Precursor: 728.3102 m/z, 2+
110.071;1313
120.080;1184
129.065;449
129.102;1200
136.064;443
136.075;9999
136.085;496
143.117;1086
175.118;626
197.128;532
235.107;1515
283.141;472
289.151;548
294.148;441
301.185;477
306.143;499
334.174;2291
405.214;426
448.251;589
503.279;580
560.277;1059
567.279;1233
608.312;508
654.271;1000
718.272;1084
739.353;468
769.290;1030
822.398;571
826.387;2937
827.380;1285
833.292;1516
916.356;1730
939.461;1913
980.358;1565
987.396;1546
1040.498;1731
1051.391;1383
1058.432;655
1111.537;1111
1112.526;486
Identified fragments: [(120.080, "F immonium"), (129.102, "y1-H2O"), (136.075, "Y immonium"), (143.117, "a2"), (235.107, "internal YA"), (294.148, "y2"), (306.143, "internal YAA"), (334.174, "b3"), (405.214, "b4"), (503.279, "y5-CH4SO"), (567.279, "y5"), (654.271, "y6-CH4SO"), (718.272, "y6"), (833.292, "y7"), (980.358, "y8"), (1051.391, "y9")]
Likeliest peptide: GLYAAFDC[Trioxidation]TATM[Oxidation]K
ID confidence: very likely
Also possible: n/a
Chemical formula: C61H94N14O23S2 | Monoisotopic mass: 1454.6058 Da | Error: +0.1 ppm | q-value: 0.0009 | Precursor neutral mass: 1454.606 Da

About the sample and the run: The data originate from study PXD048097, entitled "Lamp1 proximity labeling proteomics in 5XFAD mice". This sample is of Mus musculus origin. Proximity-labeled proteins enriched, separated by gel; gel slices reduced (DTT), alkylated (iodoacetamide), trypsin-digested in-gel, peptides extracted with 80% ACN/0.1% TFA; LC-MS/MS on Q Exactive. The protease used was trypsin. The instrument in this experiment was Q Exactive; ions were fragmented by HCD.